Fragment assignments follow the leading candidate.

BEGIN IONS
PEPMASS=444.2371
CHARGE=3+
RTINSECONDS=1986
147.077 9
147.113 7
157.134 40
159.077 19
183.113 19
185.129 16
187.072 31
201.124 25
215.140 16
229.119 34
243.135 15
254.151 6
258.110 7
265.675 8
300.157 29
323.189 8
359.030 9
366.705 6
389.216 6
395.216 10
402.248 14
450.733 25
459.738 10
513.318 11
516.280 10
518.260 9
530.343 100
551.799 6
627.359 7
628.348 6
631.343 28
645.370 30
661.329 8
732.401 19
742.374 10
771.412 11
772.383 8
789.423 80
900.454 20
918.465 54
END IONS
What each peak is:
147.113: y1
157.134: int AL-CO
159.077: int DA-CO
185.129: int AL
187.072: int DA
201.124: a2
215.140: int LE-CO
229.119: b2
243.135: int LE
265.675: y4^2
300.157: b3
323.189: y5^2
366.705: y6^2
395.216: y7^2
450.733: y8-H2O^2
459.738: y8^2
513.318: y4-NH3
516.280: y9^2
530.343: y4
551.799: y10^2
628.348: y5-NH3
645.370: y5
732.401: y6
771.412: y7-H2O
789.423: y7
900.454: y8-H2O
918.465: y8
Top hit: IDALEGSN[Deamidated]NRLK (very strong, 99%)
Mods: deamidation on N8
Molecular formula: C55H95N17O21
Calculated monoisotopic mass: 1329.6888 Da
Mass error: +0.5 ppm
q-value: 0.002
Source protein: Paramyosin (MEDL_24660, A0A8S3RM96)
Precursor neutral mass: 1329.689 Da
Order not fixed by the main ion series: I1-D2, N9-L11

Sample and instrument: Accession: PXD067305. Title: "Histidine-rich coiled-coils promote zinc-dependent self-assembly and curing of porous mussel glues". The sample analysed here came from Mytilus edulis. Proteolysis was carried out with trypsin. The peptides were measured on Orbitrap Fusion.